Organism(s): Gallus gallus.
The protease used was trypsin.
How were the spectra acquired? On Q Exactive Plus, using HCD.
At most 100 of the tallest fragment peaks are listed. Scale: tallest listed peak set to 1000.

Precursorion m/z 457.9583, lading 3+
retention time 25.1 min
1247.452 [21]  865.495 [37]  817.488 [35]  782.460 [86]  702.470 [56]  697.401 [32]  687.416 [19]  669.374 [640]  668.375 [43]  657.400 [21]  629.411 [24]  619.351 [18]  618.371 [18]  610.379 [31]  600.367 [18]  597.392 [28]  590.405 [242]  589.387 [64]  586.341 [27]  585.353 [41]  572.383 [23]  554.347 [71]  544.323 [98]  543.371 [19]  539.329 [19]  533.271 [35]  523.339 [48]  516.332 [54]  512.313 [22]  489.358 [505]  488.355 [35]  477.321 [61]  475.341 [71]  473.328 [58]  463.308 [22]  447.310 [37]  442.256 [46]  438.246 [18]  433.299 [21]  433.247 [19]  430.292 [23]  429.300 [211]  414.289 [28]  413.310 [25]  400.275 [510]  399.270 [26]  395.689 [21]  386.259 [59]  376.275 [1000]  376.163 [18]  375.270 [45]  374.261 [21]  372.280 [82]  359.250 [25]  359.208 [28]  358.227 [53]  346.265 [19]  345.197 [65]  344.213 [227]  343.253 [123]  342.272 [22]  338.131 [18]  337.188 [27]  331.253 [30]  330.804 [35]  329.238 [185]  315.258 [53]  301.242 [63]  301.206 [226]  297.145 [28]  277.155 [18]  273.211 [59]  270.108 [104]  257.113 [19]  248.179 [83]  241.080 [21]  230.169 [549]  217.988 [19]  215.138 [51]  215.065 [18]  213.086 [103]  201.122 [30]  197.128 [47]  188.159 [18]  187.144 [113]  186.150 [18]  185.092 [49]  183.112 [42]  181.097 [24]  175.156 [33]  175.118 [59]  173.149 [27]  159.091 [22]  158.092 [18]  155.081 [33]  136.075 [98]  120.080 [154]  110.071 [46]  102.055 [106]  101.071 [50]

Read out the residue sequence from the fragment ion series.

The precursor sits at m/z 457.9583 with charge 3+, so the neutral mass is 1370.853 Da.

y series, read from the C-terminus, beginning at water plus a proton (19.018):
y1 376.275: +357.257 = K(+229.16)
y2 489.358: +113.083 = L/I
y3 590.405: +101.047 = T
Going from the last y ion to the whole peptide (MH+): 781.46 = a gap of unknown composition

The b ions, taken from the N-terminus, build up from a proton (1.007):
b1 301.206: +300.199 = A with the terminal +229.16
b2 400.275: +99.069 = V
b4 554.347: +154.072 = a mass that would fit G + P
b5 669.374: +115.027 = D
b6 782.460: +113.086 = L/I
Last b ion to whole peptide (MH+, less water): 571.39 = a gap of unknown composition

These singly charged ions give only part of the sequence: (tmt)-AV<154.072>DLTLK(tmt). L stands for leucine or isoleucine, which have the same mass.

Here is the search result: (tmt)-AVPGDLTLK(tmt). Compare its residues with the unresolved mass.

154.072: PG, 154.074 by calculation
The peptide's calculated mass is 1370.854 Da.

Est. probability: 99%
Ions assigned: internal PG at 155.081, internal LT-CO at 187.144, internal VP at 197.128, internal LT at 215.138, tag ion at 230.169, internal PGD at 270.108, a1 at 273.211, b1 at 301.206, y1-NH3 at 359.250, a2 at 372.280, y1 at 376.275, b2 at 400.275, y2 at 489.358, b4 at 554.347, y3 at 590.405, b5 at 669.374, b6 at 782.460, b7-H2O at 865.495